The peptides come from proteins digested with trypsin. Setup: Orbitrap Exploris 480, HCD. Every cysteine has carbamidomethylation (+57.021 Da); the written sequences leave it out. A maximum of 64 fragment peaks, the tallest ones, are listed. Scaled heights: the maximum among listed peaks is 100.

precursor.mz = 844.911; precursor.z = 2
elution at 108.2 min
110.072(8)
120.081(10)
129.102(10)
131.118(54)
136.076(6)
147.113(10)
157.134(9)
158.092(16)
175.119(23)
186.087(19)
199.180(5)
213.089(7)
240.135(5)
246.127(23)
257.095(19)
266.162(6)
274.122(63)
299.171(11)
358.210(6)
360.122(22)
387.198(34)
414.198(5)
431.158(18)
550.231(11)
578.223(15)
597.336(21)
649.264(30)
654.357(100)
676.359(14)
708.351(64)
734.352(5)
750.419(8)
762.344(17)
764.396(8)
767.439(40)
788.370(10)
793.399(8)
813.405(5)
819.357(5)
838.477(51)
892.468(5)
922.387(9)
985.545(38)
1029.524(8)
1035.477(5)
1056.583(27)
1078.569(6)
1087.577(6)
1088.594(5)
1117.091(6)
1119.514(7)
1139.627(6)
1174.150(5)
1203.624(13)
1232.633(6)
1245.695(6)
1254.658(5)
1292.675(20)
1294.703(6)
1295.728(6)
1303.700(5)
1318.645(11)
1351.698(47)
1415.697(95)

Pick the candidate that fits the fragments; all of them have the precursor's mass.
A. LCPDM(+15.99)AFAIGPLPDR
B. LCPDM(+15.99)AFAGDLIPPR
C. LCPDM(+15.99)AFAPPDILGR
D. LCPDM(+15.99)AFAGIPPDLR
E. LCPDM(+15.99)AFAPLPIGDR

Chosen: A (LCPDM(+15.99)AFAIGPLPDR).

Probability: 99%
Fragment ions:
175.119,y1
387.198,y3
597.336,y5
654.357,y6
767.439,y7
838.477,y8
985.545,y9
1056.583,y10
1203.624,y11
1318.645,y12
1415.697,y13
708.351,y13^2+
788.370,y14^2+
274.122,b2
922.387,b8
158.092,y1-NH3
750.419,y7-NH3
1139.627,y11-CH4SO
1351.698,y13-CH4SO
246.127,a2
213.089,internal PD
360.122,internal PDM(+15.99)
431.158,internal PDM(+15.99)A
578.223,internal PDM(+15.99)AF
649.264,internal PDM(+15.99)AFA
120.081,imm. F
Probable second peptide in the scan: NAIDLGEFIHKPVGFVGYGGVGGAR (3+), giving b2 186.087, b3 299.171, b4 414.198, y9 793.399, y10 892.468, y14 1292.675